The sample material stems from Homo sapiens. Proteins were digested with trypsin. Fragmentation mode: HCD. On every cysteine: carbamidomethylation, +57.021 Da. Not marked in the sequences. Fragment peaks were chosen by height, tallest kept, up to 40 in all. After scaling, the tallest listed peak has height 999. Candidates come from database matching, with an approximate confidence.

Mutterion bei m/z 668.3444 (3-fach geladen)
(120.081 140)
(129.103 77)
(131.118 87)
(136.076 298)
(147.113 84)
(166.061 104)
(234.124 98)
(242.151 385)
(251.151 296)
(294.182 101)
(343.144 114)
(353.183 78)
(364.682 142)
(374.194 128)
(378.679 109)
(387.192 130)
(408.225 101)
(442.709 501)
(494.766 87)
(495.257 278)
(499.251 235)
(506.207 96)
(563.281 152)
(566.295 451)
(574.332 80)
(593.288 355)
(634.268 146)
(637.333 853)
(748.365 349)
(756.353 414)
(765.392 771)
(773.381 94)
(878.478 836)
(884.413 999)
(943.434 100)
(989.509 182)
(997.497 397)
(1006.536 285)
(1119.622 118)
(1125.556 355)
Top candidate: (+43.01)-IHPMAYQLQLQAASNFK
Certainty: 99%
Modifications: carbamylation on the N-terminus; Chemical formula: C90H139N25O25S; Monoisotopic mass: 2002.0095 Da; Precursor error: +0.9 ppm; Explained intensity: 85%; Cleavages seen: 12 of 16; Taxon: Homo sapiens; Neutral mass: 2002.011 Da; Order taken from the database: I1-A5
Peak identities: 120.081: imm. F; 129.103: a1; 136.076: imm. Y; 147.113: y1; 242.151: int QL; 294.182: y2; 374.194: y7-H2O^2; 378.679: b6^2; 408.225: y3; 442.709: b7^2; 494.766: y9-H2O^2; 495.257: y4; 499.251: b8^2; 563.281: b9^2; 566.295: y5; 593.288: b5; 637.333: y6; 748.365: y7-NH3; 756.353: b6; 765.392: y7; 878.478: y8; 884.413: b7; 989.509: y9-NH3; 997.497: b8; 1006.536: y9; 1119.622: y10; 1125.556: b9